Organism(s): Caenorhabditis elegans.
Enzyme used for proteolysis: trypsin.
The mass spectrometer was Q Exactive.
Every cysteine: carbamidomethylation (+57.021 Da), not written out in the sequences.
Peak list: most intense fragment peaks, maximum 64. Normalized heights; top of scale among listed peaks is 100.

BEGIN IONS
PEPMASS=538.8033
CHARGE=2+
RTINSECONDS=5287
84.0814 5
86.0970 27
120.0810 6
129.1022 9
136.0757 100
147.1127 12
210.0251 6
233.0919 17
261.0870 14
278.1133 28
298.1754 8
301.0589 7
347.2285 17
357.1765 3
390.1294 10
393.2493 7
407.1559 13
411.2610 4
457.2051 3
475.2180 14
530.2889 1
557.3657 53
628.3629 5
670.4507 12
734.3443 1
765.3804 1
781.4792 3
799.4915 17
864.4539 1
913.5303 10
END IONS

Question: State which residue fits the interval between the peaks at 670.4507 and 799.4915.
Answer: The distance between the peaks is 129.0408, which fits the residue mass of glutamate (E), 129.0426.

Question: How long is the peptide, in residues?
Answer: Number of residues: 9.

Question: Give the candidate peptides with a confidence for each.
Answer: YNELPISIK [confident]

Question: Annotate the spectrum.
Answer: 136.0757 [imm Y] | 557.3657 [y5] | 278.1133 [b2] | 86.0970 [imm L/I] | 347.2285 [y3] | 799.4915 [y7] | 261.0870 [b2-NH3] | 407.1559 [b3] | 670.4507 [y6] | 147.1127 [y1] | 390.1294 [b3-NH3] | 913.5303 [y8] | 129.1022 [y1-H2O] | 298.1754 [int. PIS] | 84.0814 [imm K-NH3] | 411.2610 [int. LPIS] | 781.4792 [y7-H2O] | 357.1765 [int. NEL] | 530.2889 [prec-NH3^2]

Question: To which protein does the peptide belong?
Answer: Cytoplasmic aconitate hydratase (aco-1, Q23500), residues 30 to 38.

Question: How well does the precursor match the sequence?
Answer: Calculated m/z: 538.8030; error: +0.6 ppm.

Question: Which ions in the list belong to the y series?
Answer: y1, y3, y5, y6, y7 and y8.